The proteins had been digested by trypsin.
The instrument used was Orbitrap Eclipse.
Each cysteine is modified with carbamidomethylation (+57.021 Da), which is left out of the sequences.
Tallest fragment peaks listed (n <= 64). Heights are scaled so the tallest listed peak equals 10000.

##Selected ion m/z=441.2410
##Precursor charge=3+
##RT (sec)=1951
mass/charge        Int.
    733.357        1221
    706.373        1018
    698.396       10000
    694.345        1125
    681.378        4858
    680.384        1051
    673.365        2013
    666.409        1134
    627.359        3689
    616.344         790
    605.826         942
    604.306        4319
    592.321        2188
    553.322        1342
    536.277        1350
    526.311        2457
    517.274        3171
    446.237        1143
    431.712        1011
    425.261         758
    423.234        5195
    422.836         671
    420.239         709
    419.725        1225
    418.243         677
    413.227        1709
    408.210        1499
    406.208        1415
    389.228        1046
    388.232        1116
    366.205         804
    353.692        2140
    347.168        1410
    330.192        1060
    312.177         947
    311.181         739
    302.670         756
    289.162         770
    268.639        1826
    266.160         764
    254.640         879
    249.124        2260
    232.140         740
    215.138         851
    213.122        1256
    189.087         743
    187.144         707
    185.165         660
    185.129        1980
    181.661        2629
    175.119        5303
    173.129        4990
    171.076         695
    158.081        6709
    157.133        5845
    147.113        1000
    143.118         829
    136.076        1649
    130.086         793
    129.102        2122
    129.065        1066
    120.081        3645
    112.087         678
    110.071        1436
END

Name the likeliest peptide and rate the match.
NRHQLGVAVGDR
Posterior probability: 99%
Other contenders: none found

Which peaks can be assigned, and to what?
Imm-H 110.071
Imm-R-17 112.087
y1 175.119
b4^2 268.639
y3 347.168
b6^2 353.692
b3 408.210
y4 446.237
y5 517.274
y6 616.344
y7 673.365
b6 706.373
Apparently also in the isolation window: AIATLTHR [z=2] - b2 185.129, y2 312.177, y3 413.227, y4 526.311, y5 627.359, y6 698.396